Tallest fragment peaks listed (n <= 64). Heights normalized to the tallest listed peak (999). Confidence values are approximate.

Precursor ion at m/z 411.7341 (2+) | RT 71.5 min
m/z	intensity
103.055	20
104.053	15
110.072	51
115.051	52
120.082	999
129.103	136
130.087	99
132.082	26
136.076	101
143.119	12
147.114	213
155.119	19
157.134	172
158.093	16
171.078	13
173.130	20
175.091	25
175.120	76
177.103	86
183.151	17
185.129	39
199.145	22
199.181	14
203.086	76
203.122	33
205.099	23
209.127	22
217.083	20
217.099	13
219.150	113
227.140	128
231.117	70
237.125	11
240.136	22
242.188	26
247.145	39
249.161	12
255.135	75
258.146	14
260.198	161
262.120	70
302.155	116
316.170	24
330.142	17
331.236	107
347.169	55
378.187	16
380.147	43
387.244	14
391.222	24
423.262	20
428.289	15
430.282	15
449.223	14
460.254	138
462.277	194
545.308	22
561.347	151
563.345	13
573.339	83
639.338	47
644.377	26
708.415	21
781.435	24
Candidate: GGFVMALK
How sure: confident, 99%
Modifications: none
Elemental formula: C38H63N9O9S
Calculated mass: 821.4469 Da
Precursor error: +8.1 ppm
Explained intensity: 71%
Cleavages seen: 6 of 7
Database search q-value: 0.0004
Protein match: Isocitrate dehydrogenase [NADP] (IDP1, A0A1D8PHH7)
Measured neutral mass: 821.454 Da
Order taken from the database: none
Marked peaks:
- Imm-M, 104.053
- b2, 115.051
- Imm-F, 120.082
- y1-H2O, 129.103
- y1-NH3, 130.087
- y1, 147.114
- internal AL-CO, 157.134
- internal MA-CO, 175.091
- internal GF-CO, 177.103
- internal AL, 185.129
- internal MA, 203.086
- internal VM-CO, 203.122
- internal GF, 205.099
- internal FV-CO, 219.150
- internal VM, 231.117
- y2-H2O, 242.188
- internal FV, 247.145
- y2, 260.198
- b3, 262.120
- internal VMA, 302.155
- internal MAL, 316.170
- y3, 331.236
- internal FVM, 378.187
- internal FVMA, 449.223
- y4, 462.277
- y5, 561.347
- y6, 708.415

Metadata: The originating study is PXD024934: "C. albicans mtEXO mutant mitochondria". Sample from Candida albicans. Sample conditions: material: isolated mitochondria; extract: FASP trypsin digest. Enzymatic digestion was performed using trypsin. Fragment spectra were generated by HCD and measured on LTQ Orbitrap Elite.